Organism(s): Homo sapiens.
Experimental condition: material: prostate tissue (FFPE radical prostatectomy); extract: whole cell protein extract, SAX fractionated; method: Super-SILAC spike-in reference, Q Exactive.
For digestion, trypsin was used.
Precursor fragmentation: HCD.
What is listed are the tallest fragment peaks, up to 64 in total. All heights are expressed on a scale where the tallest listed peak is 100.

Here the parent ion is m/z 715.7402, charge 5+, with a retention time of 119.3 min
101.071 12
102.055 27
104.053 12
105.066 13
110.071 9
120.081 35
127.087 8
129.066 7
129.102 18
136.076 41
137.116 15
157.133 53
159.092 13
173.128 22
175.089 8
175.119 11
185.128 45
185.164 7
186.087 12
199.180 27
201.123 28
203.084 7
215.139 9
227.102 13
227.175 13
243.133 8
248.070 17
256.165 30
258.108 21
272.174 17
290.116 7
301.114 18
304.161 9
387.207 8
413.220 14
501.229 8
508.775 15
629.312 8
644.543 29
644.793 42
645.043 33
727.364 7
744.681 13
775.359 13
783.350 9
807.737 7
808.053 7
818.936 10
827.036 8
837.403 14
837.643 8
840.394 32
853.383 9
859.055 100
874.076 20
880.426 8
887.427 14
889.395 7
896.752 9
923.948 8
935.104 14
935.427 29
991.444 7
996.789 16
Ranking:
  AIAMSLGQDIPMDQRAESPEEVAC(cam)RKEEEER | 0.90
Elemental formula: C145H240N44O55S3; Mass error: +4.1 ppm; Matched intensity: 34%; Bonds covered: 9 of 30; From protein: E3 ubiquitin-protein ligase HUWE1 (HUWE1, Q7Z6Z7); Protein's organism: Homo sapiens
Peak assignments:
175.119,y1
304.161,y2
744.681,y18+++
859.055,y21+++
896.752,y22+++
996.789,y25+++
185.128,b2
256.165,b3
387.207,b4
887.427,b9
157.133,a2
290.116,int AMS
301.114,int GQD
101.071,imm(Q)
102.055,imm(E)
104.053,imm(M)